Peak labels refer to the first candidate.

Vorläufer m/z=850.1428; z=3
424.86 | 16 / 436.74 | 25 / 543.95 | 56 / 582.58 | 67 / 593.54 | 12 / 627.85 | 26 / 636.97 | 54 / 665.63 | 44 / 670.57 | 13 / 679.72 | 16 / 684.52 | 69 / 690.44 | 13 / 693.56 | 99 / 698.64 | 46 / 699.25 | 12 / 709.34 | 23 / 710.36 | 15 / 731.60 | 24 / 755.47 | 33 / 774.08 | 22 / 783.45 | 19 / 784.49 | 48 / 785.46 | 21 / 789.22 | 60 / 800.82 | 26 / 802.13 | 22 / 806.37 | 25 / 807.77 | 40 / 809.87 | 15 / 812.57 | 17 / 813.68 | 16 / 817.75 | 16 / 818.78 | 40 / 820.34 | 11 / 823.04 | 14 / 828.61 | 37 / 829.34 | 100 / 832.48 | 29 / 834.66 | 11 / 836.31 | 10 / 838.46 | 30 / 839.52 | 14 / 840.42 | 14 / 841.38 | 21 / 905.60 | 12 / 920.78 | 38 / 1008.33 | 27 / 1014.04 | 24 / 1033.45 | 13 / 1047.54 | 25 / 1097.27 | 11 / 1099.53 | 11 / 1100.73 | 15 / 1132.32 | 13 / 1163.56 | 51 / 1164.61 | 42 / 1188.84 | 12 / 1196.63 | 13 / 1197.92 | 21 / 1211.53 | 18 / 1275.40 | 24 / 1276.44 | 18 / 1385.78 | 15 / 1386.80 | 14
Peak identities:
m/z 436.74: b4++
m/z 543.95: b6++
m/z 582.58: y8++
m/z 593.54: b7++
m/z 627.85: b8-H2O++
m/z 636.97: b8++
m/z 684.52: b9-H2O++
m/z 693.56: b9++
m/z 709.34: y4
m/z 789.22: y12++
m/z 806.37: b11++
m/z 820.34: y5-H2O
m/z 838.46: y5
m/z 839.52: y5 iso1
m/z 920.78: b13++
m/z 1014.04: b15++
m/z 1163.56: y8
m/z 1164.61: y8 iso1
m/z 1385.78: b9
m/z 1386.80: b9 iso1
Suggested sequence: (tmt)-LK(tmt)GDVDVSLPEVEGEM(ox)K(tmt) - very strong
PTMs: a TMT 6/10/11-plex tag on the N-terminus, a TMT 6/10/11-plex tag on K2, oxidation on M16 and a TMT 6/10/11-plex tag on K17
Elemental formula: C103[13C]12H193N22[15N]3O36S
Matched intensity: 43%
Cleavages seen: 10 of 16
Precursor neutral mass: 2547.407 Da
Residues the ladder does not order: L1-D4, P10-E11, G14-E15, M16-K17

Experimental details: Origin (species): Homo sapiens. Sample details: fraction: 5. Peptides were produced with trypsin as the protease. MS2 spectra: CID, acquired on Orbitrap Fusion Lumos. Low-resolution MS/MS; allow 0.5 m/z on fragment masses.